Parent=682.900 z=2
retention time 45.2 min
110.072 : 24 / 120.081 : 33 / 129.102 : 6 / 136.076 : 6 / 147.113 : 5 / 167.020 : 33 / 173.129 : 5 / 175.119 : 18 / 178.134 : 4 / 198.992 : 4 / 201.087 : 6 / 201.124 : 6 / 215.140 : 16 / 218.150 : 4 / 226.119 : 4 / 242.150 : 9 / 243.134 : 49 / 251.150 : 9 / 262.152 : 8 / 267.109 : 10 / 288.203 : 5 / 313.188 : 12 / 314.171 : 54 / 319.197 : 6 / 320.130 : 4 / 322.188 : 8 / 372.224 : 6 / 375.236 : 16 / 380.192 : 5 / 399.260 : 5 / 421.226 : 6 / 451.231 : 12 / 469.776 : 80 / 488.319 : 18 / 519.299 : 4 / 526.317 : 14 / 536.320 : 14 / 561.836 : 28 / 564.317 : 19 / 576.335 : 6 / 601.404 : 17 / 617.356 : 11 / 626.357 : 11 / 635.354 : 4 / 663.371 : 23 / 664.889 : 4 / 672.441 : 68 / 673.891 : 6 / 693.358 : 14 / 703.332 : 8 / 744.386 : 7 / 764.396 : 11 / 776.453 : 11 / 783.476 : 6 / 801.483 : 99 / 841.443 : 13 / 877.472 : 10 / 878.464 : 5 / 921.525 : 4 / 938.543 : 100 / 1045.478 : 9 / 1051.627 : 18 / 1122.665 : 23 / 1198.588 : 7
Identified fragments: 110.072 -> immonium H, 173.129 -> int LS-CO, 175.119 -> y1, 201.087 -> int Q(+0.98)A, 201.124 -> int LS, 215.140 -> a2, 243.134 -> b2, 251.150 -> int LH, 267.109 -> int HE, 288.203 -> y2, 314.171 -> b3, 322.188 -> int ALH, 375.236 -> y3, 380.192 -> int LHE, 451.231 -> int Q(+0.98)ALH, 469.776 -> y8²⁺, 488.319 -> y4, 526.317 -> y9²⁺, 536.320 -> a5, 561.836 -> y10²⁺, 564.317 -> b5, 601.404 -> y5, 617.356 -> y11-H2O²⁺, 626.357 -> y11²⁺, 672.441 -> y6, 673.891 -> p-H2O²⁺, 693.358 -> b6, 764.396 -> b7, 783.476 -> y7-H2O, 801.483 -> y7, 877.472 -> b8, 938.543 -> y8, 1051.627 -> y9, 1122.665 -> y10
Top hit: LQ(+0.98)ALHEAILSIR (99%)
Mods: deamidation on Q2
Elemental formula: C61H105N17O18
Monoisotopic mass: 1363.7824 Da
Intensity explained: 76%
Observed mass: 1363.785 Da
Order not shown by the fragments: none

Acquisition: The material is from Homo sapiens. Digested with trypsin. Fragmentation method: HCD.